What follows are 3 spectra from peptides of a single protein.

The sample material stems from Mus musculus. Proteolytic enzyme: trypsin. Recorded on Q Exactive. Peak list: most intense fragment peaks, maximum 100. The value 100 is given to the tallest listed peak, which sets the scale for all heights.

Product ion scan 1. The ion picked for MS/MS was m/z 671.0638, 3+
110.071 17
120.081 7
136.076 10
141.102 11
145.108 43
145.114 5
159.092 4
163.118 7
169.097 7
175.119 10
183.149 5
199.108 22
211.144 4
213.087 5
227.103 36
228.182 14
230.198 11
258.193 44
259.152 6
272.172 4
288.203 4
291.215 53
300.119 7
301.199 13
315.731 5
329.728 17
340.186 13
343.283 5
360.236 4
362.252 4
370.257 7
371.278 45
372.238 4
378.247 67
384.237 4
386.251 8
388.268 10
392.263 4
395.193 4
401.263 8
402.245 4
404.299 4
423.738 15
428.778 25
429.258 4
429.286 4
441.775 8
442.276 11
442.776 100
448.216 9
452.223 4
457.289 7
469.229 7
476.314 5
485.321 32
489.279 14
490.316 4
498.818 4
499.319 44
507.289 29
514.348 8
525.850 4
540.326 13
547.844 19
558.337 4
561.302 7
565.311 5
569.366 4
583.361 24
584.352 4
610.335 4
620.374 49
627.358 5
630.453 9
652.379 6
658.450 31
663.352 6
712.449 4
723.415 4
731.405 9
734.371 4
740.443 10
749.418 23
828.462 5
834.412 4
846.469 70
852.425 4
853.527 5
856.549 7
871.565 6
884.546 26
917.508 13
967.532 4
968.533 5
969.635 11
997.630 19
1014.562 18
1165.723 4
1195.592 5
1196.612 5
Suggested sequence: (itraq4)-IQK(itraq4)PELPAPELESK(itraq4) 99%
Marked peaks:
ion	m/z
int(PA-CO)	141.10
intact tag	145.11
int(PA)	169.10
int(LP-CO)	183.15
int(PE-CO)	199.11
int(LP)	211.14
int(PE)	227.10
a_1	230.20
b_1	258.19
y_1	291.22
b_3++	329.73
int(PEL)	340.19
y_2-H2O	360.24
int(K(itraq4)P)	370.26
y_2	378.25
b_2	386.25
int(PAPE)	395.19
int(QK(itraq4))	401.26
y_6++	423.74
b_5++	442.78
int(PELE)	469.23
y_3-H2O	489.28
b_6-H2O++	490.32
b_6++	499.32
y_3	507.29
b_7++	547.84
b_8++	583.36
y_4	620.37
int(QK(itraq4)PE)	627.36
a_3	630.45
b_3	658.45
y_5-H2O	731.41
y_5	749.42
y_6-H2O	828.46
y_6	846.47
a_5	856.55
b_5	884.55
y_7	917.51
a_6	969.64
b_6	997.63
y_8	1014.56
b_8	1165.72

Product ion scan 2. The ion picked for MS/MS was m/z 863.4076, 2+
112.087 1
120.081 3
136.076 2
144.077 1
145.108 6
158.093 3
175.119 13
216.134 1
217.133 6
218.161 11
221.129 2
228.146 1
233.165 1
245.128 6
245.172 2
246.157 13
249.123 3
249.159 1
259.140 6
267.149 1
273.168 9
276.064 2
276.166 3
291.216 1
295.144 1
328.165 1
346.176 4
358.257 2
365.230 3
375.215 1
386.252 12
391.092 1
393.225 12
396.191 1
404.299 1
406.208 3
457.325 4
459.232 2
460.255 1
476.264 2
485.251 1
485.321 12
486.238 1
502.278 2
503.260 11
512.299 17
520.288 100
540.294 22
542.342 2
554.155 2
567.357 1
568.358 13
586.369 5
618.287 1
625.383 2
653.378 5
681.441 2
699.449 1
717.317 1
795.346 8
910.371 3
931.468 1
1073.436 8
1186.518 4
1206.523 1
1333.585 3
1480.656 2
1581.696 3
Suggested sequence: (itraq4)-TFFIYDC(cam)DPFTR 99%
Marked peaks:
ion	m/z
imm(R-NH3)	112.09
imm(F)	120.08
imm(Y)	136.08
intact tag	145.11
y_1-NH3	158.09
y_1	175.12
int(PF-CO)	217.13
a_1	218.16
int(FT-CO)	221.13
int(PF)	245.13
b_1	246.16
int(FT)	249.12
y_2-NH3	259.14
int(FF-CO)	267.15
int(DC(cam))	276.06
y_2	276.17
int(FF)	295.14
int(PFT-H2O)	328.17
int(PFT)	346.18
a_2	365.23
b_2-H2O	375.22
int(DC(cam)D)	391.09
b_2	393.23
y_3-NH3	406.21
y_4-H2O	502.28
y_4-NH3	503.26
a_3	512.30
y_4	520.29
b_3	540.29
int(YDC(cam)D)	554.16
y_5-NH3	618.29
a_4	625.38
b_4	653.38
y_6	795.35
y_7	910.37
b_6	931.47
y_8	1073.44
y_9	1186.52
b_8	1206.52
y_10	1333.59
y_11	1480.66

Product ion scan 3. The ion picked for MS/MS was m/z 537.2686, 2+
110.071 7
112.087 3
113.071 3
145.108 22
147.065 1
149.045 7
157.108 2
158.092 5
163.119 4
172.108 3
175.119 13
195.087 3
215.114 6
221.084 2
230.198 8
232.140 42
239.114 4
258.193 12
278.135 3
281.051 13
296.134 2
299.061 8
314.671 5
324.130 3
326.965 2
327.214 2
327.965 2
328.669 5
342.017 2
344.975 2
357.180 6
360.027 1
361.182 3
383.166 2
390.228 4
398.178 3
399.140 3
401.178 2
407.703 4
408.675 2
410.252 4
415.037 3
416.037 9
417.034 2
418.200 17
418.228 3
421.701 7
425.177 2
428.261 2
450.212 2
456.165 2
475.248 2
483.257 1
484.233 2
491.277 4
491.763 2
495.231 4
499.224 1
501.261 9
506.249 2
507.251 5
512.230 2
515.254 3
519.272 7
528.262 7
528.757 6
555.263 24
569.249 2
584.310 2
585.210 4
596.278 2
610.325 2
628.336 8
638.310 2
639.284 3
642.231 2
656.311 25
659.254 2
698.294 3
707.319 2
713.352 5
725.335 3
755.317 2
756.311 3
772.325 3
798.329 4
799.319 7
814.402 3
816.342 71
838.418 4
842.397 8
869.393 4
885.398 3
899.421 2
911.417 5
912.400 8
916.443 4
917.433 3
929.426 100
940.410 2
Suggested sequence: (itraq4)-LC(cam)THGEGR 99%
Marked peaks:
ion	m/z
imm(H)	110.07
imm(R-NH3)	112.09
intact tag	145.11
y_1-H2O	157.11
y_1-NH3	158.09
y_1	175.12
int(HG)	195.09
y_2-NH3	215.11
a_1	230.20
y_2	232.14
int(TH)	239.11
b_1	258.19
y_5++	278.14
int(THG)	296.13
int(HGE)	324.13
b_4++	328.67
b_5++	357.18
y_3	361.18
a_2	390.23
y_4-NH3	401.18
y_7++	408.68
y_4	418.20
b_2	418.23
b_6++	421.70
int(THGE)	425.18
b_7++	450.21
int(C(cam)THG)	456.17
a_3	491.28
b_3-H2O	501.26
b_3	519.27
precursor-H2O++	528.26
precursor-NH3++	528.76
y_5	555.26
y_6-NH3	639.28
y_6	656.31
b_5	713.35
y_7-H2O	798.33
y_7-NH3	799.32
a_6	814.40
y_7	816.34
b_6	842.40
b_7	899.42

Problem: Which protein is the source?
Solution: EF-hand domain-containing protein 1 (Efhc1, Q9D9T8).

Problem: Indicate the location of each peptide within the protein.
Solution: TFFIYDCDPFTR (341-352), IQKPELPAPELESK (535-548), LCTHGEGR (629-636).

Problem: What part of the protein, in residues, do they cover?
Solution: Sequence coverage is 5% (34 of 648 residues).